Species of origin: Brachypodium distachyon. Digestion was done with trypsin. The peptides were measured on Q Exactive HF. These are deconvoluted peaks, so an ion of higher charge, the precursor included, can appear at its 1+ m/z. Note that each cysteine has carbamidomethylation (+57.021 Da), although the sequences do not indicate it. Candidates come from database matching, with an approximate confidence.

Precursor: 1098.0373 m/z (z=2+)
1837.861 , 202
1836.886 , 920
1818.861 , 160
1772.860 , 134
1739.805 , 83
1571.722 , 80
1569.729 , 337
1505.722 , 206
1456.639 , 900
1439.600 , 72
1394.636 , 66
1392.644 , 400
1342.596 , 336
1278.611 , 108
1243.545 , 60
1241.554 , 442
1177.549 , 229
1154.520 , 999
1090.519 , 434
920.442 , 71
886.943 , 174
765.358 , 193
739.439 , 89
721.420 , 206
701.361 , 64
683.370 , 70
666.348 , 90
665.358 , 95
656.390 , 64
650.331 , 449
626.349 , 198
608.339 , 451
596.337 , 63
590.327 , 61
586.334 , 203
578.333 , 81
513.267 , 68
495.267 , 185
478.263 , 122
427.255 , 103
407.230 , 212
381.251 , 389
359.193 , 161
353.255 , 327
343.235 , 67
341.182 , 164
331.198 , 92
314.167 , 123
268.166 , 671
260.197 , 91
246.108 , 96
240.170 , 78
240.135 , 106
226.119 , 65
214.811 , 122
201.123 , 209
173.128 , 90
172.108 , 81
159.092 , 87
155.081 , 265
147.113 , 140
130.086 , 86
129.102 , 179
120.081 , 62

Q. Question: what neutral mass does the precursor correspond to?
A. Using (m/z − 1.00728) × 2, the mass is 2194.060 Da.

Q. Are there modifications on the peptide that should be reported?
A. Yes. To be listed: oxidation on M18.

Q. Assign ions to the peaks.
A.
  147.113 y1
  260.197 y2
  407.230 y3
  650.331 y5
  765.358 y6
  1154.520 y9
  1241.554 y10
  1342.596 y11
  1456.639 y12
  1569.729 y13
  1836.886 y16
  201.123 b2
  359.193 b4
  513.267 b6
  626.349 b7
  739.439 b8
  129.102 y1-H2O
  130.086 y1-NH3
  343.235 y3-CH4SO
  586.334 y5-CH4SO
  701.361 y6-CH4SO
  1090.519 y9-CH4SO
  1177.549 y10-CH4SO
  1392.644 y12-CH4SO
  1439.600 y12-NH3
  1505.722 y13-CH4SO
  1818.861 y16-H2O
  240.135 b3-H2O
  341.182 b4-H2O
  608.339 b7-H2O
  721.420 b8-H2O
  173.128 a2
  331.198 a4
  155.081 int. PG
  246.108 int. SGT
  268.166 int. PGL
  381.251 int. PGLI
  596.337 int. PGLINT
  159.092 imm W

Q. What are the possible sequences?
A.
  LSGTPGLINTSPYEDGWM[Oxidation]IK	almost certain

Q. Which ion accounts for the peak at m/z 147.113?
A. Peak m/z 147.113 -> y1: the last residue (K), charge 1+.